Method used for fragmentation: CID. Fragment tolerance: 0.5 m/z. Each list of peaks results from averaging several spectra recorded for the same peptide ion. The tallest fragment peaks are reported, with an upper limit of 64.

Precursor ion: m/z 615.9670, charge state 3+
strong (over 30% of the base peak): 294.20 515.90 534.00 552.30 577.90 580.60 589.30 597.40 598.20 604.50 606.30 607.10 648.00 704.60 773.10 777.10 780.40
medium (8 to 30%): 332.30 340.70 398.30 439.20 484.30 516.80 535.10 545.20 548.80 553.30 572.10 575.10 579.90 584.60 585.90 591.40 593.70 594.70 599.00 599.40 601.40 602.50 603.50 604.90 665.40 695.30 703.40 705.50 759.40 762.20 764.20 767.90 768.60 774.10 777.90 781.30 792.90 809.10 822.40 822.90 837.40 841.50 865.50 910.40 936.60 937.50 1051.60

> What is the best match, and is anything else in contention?
DSVHIIDGVDDKEEFK (confidence 0.99)

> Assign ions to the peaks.
534.00	y9²⁺
773.10	y13²⁺
777.10	b14²⁺
515.90	y13³⁺
294.20	y2
704.60	y12²⁺
648.00	y11²⁺ or b12²⁺
780.40	b7
577.90	y15³⁺
552.30	y4 or b5
398.30	y6²⁺
910.40	y7
822.40	y14²⁺
767.90	b14-H2O²⁺
781.30	b7 13C
340.70	y5²⁺
665.40	b6
837.40	b8
591.40	y10²⁺
1051.60	b10
439.20	b4

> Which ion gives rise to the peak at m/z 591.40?
The peak at m/z 591.40 belongs to y10²⁺, i.e. the last 10 residues (DGVDDKEEFK), charge 2+.